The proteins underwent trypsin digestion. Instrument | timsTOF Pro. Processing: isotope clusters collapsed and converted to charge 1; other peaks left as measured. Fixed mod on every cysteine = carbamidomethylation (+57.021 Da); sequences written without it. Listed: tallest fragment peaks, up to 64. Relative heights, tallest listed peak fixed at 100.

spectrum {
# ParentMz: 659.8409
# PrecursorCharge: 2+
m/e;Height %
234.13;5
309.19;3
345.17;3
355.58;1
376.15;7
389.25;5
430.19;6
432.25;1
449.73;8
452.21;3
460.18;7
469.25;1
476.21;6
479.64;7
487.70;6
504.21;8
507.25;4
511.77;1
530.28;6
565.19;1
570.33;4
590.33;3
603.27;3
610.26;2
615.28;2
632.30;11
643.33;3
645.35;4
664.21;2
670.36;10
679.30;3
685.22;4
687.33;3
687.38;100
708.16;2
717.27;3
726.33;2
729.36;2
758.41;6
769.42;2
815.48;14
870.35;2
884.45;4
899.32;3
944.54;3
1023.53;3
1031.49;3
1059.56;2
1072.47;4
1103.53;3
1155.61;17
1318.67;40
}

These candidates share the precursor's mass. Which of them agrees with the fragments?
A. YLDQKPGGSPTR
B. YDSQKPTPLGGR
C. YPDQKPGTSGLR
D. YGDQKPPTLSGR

C, peptide YPDQKPGTSGLR. A count of matched b and y ions gives 1 for A, 1 for B, 10 for C and 2 for D.

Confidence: 99%
Ions assigned: 687.38 is y7+, 1318.67 is prec+, 1155.61 is y11+, 815.48 is y8+, 632.30 is b5+, 670.36 is y7-NH3+, 504.21 is b4+, 376.15 is b3+, 507.25 is b10-H2O++, 590.33 is y6+, 1031.49 is b10+, 615.28 is b5-NH3+, 729.36 is b6+, 432.25 is y4+